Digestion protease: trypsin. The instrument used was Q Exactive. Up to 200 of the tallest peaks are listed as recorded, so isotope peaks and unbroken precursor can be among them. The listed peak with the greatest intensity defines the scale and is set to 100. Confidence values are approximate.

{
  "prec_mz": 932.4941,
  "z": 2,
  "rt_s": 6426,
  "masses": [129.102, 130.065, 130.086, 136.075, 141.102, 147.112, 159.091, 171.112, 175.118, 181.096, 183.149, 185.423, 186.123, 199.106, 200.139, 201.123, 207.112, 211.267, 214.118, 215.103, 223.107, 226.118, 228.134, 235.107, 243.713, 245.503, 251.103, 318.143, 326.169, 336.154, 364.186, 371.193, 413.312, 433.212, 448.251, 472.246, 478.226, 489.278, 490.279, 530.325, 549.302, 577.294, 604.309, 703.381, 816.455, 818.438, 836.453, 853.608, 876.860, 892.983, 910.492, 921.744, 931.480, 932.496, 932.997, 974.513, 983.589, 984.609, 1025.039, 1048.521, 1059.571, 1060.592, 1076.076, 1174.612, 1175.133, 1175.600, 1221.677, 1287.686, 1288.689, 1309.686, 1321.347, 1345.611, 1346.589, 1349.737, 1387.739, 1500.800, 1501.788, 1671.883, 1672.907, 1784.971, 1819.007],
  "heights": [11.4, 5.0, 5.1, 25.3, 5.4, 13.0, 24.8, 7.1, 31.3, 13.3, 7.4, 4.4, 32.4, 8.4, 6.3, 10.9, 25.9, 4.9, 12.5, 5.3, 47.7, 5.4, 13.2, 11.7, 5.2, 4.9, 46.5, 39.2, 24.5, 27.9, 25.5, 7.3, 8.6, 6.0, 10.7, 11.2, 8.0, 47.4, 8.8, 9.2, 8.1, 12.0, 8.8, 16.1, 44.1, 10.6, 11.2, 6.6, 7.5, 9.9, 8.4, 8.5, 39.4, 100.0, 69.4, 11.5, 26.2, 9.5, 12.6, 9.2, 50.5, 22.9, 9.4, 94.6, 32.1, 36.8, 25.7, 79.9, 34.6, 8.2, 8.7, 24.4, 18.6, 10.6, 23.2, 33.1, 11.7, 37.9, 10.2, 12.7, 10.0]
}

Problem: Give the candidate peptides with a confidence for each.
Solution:
  SYLNVLDKDIVDNSLR [99%]

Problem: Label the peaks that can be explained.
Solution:
| m/z | ion |
|---|---|
| 932.50 | precursor^2+ |
| 1174.61 | y10 |
| 1287.69 | y11 |
| 933.00 | precursor^2+ 13C |
| 1059.57 | y9 |
| 223.11 | a2 |
| 489.28 | y4 |
| 251.10 | b2 |
| 816.46 | y7 |
| 1671.88 | b15-H2O |
| 1288.69 | y11 13C |
| 1500.80 | y13 |
| 186.12 | internal-NV-CO |
| 175.12 | y1 |
| 364.19 | b3 |
| 136.08 | imm. Y |
| 703.38 | y6 |
| 228.13 | internal-LN |
| 214.12 | internal-NV |
| 577.29 | b5 |
| 472.25 | y4-NH3 |
| 201.12 | internal-SL |
| 1048.52 | b9 |
| 604.31 | y5 |
| 490.28 | y4 13C |
| 549.30 | a5 |
| 478.23 | b4 |
| 200.14 | internal-LN-CO |
| 215.10 | internal-VD |